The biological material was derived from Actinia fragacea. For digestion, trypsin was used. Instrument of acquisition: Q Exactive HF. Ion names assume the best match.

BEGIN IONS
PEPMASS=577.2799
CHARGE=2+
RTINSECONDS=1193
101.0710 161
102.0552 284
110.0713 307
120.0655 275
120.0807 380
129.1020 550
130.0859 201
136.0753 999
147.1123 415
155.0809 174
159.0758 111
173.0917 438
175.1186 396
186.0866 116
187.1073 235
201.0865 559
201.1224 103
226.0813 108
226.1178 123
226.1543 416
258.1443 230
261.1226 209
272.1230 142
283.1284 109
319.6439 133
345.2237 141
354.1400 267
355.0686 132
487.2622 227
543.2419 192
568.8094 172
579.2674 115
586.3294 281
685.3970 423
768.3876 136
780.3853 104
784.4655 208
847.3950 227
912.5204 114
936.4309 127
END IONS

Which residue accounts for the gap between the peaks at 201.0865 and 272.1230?
A residue mass of 71.0371, that of alanine (A), matches the observed gap of 71.0365.

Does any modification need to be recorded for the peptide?
The answer is no.

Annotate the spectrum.
y1-H2O	102.0552
y1	120.0655
Imm-Y	136.0753
a2	173.0917
b2	201.0865
b3	272.1230
y2	283.1284
y4	543.2419
y6	768.3876

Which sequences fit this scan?
AEANPKPYYT
Assignment confidence: almost certain, 99%

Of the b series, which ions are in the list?
b2 and b3.

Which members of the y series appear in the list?
y1, y2, y4 and y6.